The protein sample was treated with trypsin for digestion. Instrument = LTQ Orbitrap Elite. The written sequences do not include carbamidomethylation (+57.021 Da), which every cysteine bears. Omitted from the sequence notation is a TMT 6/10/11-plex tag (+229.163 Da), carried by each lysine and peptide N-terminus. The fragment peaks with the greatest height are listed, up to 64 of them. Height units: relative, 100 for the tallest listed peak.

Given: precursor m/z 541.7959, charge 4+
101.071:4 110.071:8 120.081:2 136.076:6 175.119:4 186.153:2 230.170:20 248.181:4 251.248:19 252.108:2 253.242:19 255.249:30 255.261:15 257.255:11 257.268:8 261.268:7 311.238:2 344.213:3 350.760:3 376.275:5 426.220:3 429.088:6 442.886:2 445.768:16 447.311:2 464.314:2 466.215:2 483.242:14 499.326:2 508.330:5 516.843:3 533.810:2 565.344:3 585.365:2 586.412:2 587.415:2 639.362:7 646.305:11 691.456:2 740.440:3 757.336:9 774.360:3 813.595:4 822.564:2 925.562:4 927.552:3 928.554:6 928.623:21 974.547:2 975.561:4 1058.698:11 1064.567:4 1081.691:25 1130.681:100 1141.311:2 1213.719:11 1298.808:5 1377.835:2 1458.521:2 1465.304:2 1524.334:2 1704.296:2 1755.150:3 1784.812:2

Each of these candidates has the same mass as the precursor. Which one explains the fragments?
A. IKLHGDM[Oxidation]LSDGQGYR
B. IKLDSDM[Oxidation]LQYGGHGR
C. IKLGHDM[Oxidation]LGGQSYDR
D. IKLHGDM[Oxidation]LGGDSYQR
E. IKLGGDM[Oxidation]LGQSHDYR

B: IKLDSDM[Oxidation]LQYGGHGR.

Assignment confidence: confident
Peak annotations: 101.071 = Q immonium; 110.071 = H immonium; 136.076 = Y immonium; 175.119 = y(1); 230.170 = cleaved tag; 252.108 = internal GGH; 350.760 = b(2)++; 426.220 = y(4); 466.215 = y(5)-NH3; 483.242 = y(5); 499.326 = b(5)-H2O++; 508.330 = b(5)++; 639.362 = b(7)++; 646.305 = y(6); 757.336 = y(7)-NH3; 774.360 = y(7); 813.595 = b(3); 928.623 = b(4); 1130.681 = b(6); 1213.719 = b(7)-CH4SO